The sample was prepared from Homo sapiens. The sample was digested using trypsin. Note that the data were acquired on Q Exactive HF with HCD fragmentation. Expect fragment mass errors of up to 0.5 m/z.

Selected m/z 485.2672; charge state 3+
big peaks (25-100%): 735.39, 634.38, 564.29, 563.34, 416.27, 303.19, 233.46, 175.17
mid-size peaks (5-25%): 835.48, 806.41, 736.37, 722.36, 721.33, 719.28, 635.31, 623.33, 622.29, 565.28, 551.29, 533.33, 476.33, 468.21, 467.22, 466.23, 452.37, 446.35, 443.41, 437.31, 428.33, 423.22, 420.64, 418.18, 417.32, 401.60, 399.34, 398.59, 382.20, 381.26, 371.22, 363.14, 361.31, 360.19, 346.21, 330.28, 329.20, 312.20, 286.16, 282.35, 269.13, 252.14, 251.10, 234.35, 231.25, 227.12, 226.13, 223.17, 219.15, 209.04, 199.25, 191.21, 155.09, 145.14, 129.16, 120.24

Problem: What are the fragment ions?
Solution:
175.17  y1 +R
303.19  y2 +Q
416.27  y3 +L
209.04  y3²⁺
563.34  y4 +F
282.35  y4²⁺
634.38  y5 +A
735.39  y6 +T
806.41  y7 +A
452.37  y8²⁺ +P
381.26  b3 +DKH
191.21  b3²⁺
551.29  b5 +LG
360.19  b7²⁺ +PA
446.35  b9²⁺ +TA
286.16  y2-NH3
226.13  b2-H2O
363.14  b3-H2O
533.33  b5-H2O
437.31  b9-H2O²⁺
417.32  y3 M+1
564.29  y4 M+1
635.31  y5 M+1
736.37  y6 M+1

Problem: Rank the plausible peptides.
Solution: DKHLGPATAFLQR, 99%

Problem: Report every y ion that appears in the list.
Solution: y1, y2, y3, y4, y5, y6, y7 and y8.

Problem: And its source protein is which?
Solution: Protocadherin Fat 1 (FAT1, Q14517), residues 4218 to 4230.

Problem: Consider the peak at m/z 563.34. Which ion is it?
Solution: m/z 563.34 corresponds to y4, i.e. the last 4 residues (FLQR), charge 1+.